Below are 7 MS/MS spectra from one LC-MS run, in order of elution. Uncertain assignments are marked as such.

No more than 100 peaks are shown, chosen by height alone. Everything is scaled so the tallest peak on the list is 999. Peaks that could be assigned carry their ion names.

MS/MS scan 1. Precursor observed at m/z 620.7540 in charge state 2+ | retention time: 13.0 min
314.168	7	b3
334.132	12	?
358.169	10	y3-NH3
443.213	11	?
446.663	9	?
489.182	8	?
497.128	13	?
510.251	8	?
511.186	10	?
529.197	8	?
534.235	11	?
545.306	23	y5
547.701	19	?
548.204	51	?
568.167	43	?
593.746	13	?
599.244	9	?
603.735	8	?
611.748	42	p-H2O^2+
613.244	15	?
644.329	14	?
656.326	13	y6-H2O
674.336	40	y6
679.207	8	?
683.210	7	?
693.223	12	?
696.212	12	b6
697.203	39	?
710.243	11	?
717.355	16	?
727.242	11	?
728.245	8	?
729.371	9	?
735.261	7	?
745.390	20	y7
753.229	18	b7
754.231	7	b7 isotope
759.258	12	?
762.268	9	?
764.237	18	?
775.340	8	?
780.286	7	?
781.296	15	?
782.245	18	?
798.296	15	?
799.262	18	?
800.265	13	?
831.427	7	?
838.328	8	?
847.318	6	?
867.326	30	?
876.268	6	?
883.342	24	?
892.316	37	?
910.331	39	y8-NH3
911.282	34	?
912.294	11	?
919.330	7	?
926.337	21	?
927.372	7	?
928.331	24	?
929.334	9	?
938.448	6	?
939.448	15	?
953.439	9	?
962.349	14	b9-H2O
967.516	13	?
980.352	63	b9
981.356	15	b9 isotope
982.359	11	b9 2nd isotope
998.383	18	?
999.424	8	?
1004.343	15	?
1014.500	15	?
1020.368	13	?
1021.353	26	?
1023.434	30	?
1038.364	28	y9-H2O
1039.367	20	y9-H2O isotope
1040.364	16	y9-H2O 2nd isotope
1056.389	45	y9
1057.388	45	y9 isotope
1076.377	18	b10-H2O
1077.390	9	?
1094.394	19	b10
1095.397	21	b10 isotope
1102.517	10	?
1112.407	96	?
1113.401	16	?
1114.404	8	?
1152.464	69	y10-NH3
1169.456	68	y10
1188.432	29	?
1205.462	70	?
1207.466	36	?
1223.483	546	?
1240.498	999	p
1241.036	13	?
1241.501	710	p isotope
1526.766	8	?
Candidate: ALEEAEGLNNK with an iron(III) ion in place of three protons (+52.911 Da); the site is not settled
Reliability: low

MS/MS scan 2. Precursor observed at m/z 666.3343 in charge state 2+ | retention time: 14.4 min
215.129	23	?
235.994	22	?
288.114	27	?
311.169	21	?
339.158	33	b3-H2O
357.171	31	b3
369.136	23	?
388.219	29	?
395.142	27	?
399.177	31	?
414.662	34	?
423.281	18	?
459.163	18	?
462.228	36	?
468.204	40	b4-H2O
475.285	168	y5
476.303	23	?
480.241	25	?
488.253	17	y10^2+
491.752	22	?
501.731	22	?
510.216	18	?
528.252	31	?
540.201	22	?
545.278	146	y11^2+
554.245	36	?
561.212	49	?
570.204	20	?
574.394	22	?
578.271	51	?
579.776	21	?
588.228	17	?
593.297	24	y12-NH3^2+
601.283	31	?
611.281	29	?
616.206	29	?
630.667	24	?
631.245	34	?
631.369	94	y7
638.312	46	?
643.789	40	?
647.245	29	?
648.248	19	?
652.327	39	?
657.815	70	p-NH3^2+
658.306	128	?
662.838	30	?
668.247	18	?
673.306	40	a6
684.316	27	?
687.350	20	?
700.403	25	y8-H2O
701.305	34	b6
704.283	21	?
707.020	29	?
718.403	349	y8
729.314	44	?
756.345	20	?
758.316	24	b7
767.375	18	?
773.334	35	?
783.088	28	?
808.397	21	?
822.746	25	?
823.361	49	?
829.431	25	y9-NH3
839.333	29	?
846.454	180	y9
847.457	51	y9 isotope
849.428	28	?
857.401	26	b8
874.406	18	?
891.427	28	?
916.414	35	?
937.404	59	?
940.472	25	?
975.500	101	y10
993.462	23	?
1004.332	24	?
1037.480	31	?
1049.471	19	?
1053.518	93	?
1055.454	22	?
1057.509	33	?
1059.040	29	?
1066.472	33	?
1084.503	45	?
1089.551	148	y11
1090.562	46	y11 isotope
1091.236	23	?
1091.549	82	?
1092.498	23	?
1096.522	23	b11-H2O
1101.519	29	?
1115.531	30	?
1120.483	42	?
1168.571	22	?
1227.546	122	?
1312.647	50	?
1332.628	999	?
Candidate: ELNEQSGVSAVAK
Reliability: high

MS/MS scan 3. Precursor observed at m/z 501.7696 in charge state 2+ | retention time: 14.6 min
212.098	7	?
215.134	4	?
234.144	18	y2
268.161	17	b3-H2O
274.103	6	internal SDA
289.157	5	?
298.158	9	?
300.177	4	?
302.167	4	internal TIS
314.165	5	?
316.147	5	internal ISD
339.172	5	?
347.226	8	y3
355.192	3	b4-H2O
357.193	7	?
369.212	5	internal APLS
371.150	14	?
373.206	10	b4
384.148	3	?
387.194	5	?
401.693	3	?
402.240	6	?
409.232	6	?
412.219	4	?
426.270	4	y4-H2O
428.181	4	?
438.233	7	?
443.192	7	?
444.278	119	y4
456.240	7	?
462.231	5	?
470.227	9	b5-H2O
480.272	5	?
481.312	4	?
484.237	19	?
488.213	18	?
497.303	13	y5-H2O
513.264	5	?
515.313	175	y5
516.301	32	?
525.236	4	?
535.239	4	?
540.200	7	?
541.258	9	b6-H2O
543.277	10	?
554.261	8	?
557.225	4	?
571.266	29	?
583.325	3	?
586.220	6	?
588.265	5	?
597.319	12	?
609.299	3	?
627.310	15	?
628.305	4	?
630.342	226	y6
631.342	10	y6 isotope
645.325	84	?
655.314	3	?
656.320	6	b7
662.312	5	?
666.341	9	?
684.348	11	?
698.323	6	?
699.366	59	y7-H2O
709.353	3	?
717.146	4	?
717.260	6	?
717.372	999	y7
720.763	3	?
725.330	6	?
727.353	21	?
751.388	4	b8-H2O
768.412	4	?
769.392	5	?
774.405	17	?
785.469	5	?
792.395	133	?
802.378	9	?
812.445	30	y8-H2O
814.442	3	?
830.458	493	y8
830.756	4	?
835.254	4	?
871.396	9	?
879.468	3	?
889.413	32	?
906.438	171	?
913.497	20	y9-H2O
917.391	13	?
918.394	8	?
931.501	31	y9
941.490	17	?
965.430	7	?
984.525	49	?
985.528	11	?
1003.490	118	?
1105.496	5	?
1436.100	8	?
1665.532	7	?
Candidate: ATISDAPLSK
Reliability: high

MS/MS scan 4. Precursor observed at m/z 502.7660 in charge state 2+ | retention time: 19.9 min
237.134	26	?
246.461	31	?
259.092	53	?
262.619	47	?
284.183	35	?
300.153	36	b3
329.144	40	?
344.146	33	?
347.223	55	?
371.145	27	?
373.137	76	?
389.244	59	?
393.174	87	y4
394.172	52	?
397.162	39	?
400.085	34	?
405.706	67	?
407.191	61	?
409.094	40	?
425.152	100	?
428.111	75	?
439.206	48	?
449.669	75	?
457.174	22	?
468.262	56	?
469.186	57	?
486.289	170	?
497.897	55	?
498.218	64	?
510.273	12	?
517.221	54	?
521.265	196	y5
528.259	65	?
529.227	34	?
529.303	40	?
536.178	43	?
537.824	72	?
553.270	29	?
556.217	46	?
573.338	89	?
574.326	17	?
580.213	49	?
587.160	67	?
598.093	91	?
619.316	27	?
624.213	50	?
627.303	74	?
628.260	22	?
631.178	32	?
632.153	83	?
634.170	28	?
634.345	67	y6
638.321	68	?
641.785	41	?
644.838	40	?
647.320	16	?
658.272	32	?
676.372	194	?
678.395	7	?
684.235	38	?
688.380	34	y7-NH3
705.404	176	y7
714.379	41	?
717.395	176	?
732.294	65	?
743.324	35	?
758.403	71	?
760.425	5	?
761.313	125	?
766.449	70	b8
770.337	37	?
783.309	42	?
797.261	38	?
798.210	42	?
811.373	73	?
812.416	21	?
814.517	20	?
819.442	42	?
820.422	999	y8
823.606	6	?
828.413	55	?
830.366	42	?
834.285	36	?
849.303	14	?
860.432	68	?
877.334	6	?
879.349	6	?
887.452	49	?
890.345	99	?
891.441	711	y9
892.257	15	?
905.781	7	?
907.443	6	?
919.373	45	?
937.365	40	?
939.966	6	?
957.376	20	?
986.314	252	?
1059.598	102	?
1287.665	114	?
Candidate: IADALKPGGY
Reliability: high

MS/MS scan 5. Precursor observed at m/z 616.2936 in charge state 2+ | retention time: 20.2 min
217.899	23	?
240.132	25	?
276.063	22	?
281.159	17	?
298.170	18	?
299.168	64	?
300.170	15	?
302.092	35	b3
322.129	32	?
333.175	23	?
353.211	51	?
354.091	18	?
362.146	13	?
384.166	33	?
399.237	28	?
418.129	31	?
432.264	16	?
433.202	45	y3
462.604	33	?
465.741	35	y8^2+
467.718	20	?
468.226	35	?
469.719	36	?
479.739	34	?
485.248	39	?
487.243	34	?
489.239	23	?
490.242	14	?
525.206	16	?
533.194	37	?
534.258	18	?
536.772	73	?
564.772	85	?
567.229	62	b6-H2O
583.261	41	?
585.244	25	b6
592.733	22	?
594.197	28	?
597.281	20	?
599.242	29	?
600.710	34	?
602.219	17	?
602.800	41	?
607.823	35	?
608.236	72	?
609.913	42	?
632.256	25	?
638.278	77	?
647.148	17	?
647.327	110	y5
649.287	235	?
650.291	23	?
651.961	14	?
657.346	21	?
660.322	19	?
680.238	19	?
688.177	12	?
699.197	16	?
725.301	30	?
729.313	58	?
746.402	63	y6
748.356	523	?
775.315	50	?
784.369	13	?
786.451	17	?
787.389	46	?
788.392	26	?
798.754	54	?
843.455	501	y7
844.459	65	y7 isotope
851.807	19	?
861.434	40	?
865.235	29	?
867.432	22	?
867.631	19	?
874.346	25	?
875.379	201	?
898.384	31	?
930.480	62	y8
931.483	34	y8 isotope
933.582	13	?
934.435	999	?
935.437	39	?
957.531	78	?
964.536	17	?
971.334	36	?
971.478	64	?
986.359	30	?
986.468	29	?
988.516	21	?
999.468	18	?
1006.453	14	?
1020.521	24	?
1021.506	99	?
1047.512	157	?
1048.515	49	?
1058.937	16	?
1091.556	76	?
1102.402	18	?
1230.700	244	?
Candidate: DDASPVTLEER
Reliability: low

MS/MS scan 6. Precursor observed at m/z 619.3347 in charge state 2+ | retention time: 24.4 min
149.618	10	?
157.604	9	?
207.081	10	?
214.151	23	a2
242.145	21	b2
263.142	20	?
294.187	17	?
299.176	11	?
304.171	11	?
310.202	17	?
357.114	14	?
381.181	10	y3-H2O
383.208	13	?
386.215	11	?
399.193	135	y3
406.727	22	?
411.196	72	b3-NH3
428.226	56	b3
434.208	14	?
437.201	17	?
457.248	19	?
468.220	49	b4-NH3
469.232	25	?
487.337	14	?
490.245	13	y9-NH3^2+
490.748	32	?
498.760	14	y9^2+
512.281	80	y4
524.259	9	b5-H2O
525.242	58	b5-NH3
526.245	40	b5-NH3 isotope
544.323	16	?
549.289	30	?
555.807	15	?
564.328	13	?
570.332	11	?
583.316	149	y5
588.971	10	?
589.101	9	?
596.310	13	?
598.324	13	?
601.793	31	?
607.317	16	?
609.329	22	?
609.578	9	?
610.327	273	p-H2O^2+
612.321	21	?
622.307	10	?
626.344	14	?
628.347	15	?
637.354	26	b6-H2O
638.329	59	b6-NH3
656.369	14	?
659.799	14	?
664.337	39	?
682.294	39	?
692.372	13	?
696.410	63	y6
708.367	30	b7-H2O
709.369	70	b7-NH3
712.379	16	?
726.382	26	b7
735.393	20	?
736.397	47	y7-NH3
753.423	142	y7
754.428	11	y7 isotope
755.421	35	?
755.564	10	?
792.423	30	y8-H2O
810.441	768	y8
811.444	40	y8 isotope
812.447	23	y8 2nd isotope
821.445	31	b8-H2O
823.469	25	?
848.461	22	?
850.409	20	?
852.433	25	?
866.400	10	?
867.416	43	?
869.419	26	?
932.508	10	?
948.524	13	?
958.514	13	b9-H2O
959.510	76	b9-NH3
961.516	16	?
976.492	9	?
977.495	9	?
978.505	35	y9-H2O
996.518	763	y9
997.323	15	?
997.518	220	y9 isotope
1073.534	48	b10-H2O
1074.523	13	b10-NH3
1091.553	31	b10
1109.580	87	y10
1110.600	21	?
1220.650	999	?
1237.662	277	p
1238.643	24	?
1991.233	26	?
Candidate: QLWGGIAIHDK
Reliability: high

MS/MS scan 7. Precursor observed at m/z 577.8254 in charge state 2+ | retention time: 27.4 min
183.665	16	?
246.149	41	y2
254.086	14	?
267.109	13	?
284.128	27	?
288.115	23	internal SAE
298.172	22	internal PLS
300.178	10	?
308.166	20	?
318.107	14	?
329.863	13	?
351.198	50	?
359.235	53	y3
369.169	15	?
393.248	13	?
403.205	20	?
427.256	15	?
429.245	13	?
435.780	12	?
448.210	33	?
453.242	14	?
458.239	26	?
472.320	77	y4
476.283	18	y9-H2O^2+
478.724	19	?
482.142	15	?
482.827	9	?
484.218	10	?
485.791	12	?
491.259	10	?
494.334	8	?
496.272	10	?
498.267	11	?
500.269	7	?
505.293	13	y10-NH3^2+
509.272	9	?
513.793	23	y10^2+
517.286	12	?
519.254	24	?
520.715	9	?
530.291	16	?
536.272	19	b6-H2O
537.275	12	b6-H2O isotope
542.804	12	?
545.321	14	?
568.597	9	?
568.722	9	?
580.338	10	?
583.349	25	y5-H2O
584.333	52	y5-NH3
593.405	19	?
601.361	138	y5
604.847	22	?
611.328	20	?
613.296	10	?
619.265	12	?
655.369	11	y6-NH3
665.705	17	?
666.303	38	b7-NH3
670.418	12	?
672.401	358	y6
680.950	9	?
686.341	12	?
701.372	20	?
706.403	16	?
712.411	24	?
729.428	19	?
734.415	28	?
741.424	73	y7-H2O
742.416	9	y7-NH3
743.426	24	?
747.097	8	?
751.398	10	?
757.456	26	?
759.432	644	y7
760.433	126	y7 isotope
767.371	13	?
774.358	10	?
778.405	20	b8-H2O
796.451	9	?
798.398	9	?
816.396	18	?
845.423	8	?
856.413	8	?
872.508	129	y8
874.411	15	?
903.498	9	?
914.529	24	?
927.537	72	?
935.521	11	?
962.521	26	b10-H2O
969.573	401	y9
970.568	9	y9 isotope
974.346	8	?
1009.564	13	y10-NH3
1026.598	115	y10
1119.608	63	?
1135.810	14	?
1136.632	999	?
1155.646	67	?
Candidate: QGPLSAEILAR
Reliability: high

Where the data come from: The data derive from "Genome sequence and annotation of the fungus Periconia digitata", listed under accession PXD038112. Organism of origin: Periconia digitata. Experimental condition: strain: Y3 (CNCM I-4278); material: mycelium. Proteins were cut into peptides with trypsin. Mass spectrometer used: timsTOF Pro.